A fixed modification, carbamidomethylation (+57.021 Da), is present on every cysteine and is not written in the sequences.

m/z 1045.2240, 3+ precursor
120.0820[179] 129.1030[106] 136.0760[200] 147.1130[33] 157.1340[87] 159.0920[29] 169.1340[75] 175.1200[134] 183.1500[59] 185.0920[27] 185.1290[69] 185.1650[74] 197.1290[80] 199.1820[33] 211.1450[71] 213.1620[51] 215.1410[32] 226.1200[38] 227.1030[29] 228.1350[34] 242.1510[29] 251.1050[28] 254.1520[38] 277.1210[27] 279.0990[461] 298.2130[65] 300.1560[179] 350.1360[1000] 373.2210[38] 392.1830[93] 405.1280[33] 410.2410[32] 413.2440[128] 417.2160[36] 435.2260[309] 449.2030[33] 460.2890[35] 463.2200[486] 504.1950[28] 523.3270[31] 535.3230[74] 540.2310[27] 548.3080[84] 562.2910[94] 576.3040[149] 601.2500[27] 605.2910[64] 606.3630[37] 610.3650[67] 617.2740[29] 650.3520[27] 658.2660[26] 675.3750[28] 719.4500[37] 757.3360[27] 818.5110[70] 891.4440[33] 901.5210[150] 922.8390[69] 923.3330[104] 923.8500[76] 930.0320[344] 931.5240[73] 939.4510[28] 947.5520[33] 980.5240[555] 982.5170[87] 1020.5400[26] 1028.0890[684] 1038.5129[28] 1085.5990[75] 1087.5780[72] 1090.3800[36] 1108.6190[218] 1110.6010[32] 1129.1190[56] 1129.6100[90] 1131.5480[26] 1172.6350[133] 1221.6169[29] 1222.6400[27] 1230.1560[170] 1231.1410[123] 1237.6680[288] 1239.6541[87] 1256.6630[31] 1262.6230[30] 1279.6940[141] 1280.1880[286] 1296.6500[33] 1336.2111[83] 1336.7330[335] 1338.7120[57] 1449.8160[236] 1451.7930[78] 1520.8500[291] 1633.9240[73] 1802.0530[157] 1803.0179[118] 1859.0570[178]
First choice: YDAIIVDSSDPVGPALALVEKPFFETLAR (very strong, 99%)
Chemical formula: C145H225N33O44
Calculated monoisotopic mass: 3132.6383 Da
Intensity explained: 75%
Observed mass: 3132.650 Da
Order not fixed by the main ion series: Y1-D2, P11-V12, P14-A15, P22-E25, T26-A28
Fragment matches: 175.1200 -> y1 | 460.2890 -> y4 | 980.5240 -> y8 | 1108.6190 -> y9 | 1237.6680 -> y10 | 1336.7330 -> y11 | 1449.8160 -> y12 | 1520.8500 -> y13 | 1633.9240 -> y14 | 901.5210 -> y16(2+) | 1859.0570 -> y17 | 930.0320 -> y17(2+) | 1028.0890 -> y19(2+) | 1085.5990 -> y20(2+) | 1129.1190 -> y21(2+) | 1172.6350 -> y22(2+) | 1230.1560 -> y23(2+) | 1279.6940 -> y24(2+) | 1336.2111 -> y25(2+) | 279.0990 -> b2 | 350.1360 -> b3 | 463.2200 -> b4 | 576.3040 -> b5 | 675.3750 -> b6 | 251.1050 -> a2 | 435.2260 -> a4 | 548.3080 -> a5 | 157.1340 -> int AI-CO | 169.1340 -> int PV-CO | 185.1290 -> int AI | 185.1650 -> int IV-CO | 197.1290 -> int PV | 213.1620 -> int IV | 215.1410 -> int TL | 226.1200 -> int GPA | 254.1520 -> int PVG | 277.1210 -> int FE | 298.2130 -> int AII | 300.1560 -> int DAI | 405.1280 -> int DSSD | 413.2440 -> int DAII | 535.3230 -> int PVGPAL | 120.0820 -> imm F | 136.0760 -> imm Y | 1280.1880 -> y24(2+) iso1

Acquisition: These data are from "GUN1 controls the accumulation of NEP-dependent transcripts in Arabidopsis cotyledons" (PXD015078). Organism(s): Arabidopsis thaliana. Sample details: strain: Col-0; genotype: wild type; material: seedlings (cotyledons); treatment: none (no lincomycin); time: 6 days after sowing; extract: soluble protein fraction. The protein sample was treated with trypsin for digestion. MS instrument: Q Exactive.